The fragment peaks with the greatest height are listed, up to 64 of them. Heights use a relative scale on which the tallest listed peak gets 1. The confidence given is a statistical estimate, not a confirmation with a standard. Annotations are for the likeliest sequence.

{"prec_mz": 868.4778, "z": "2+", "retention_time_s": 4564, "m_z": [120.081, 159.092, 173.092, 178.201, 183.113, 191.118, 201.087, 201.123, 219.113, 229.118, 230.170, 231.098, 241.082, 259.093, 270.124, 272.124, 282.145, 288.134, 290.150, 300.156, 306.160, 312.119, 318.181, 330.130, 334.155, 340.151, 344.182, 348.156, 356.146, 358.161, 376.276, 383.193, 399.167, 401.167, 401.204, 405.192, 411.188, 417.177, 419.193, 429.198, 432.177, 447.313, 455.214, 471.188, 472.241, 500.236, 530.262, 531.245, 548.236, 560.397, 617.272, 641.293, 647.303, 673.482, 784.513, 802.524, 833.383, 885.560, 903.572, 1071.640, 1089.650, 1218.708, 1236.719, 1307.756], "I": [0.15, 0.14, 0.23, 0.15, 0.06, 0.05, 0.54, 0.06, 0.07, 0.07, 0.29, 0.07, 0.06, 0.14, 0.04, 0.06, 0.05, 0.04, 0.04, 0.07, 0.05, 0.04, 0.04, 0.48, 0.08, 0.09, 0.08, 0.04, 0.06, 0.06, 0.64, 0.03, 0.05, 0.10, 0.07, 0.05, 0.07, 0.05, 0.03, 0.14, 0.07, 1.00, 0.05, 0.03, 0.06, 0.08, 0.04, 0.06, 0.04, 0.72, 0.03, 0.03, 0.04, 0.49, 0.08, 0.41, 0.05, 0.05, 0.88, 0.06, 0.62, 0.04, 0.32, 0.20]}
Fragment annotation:
376.276: y1
447.313: y2
560.397: y3
673.482: y4
802.524: y5
903.572: y6
1089.650: y7
1236.719: y8
1307.756: y9
201.087: b2
330.130: b3
429.198: b4
500.236: b5
647.303: b6
833.383: b7
784.513: y5-18
885.560: y6-18
1071.640: y7-18
1218.708: y8-18
312.119: b3-18
411.188: b4-18
173.092: a2
401.204: a4
472.241: a5
191.118: int. AF-28
201.123: int. EV-28
219.113: int. AF
229.118: int. EV
231.098: int. TE
241.082: int. EE-18
259.093: int. EE
270.124: int. WT-18
282.145: int. EVA-18
288.134: int. WT
300.156: int. EVA
306.160: int. FW-28
318.181: int. VAF
334.155: int. FW
340.151: int. EEV-18
344.182: int. TEL
358.161: int. EEV
399.167: int. WTE-18
405.192: int. AFW
417.177: int. WTE
530.262: int. WTEL
120.081: imm F
159.092: imm W
230.170: tag ion
Suggested sequence: AEEVAFWTELLAK[TMT6plex]
Estimated confidence: confident
Molecular formula: C79[13C]4H127N16[15N]O23; Backbone bonds with an ion: 11 of 12

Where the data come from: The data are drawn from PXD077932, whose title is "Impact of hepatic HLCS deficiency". The sample analysed here came from Mus musculus. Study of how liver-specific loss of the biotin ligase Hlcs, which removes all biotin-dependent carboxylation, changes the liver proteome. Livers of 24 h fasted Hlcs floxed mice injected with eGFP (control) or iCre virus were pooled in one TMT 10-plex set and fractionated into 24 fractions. Sample conditions: run type: fraction series; material: liver; genotype: Hlcs floxed; time: 24 h fasted; tmt mix: eGFP-injected control and iCre-injected Hlcs liver knockout; fraction: 4. The proteins were cleaved with trypsin. Instrument and fragmentation method: Orbitrap Fusion Lumos, HCD.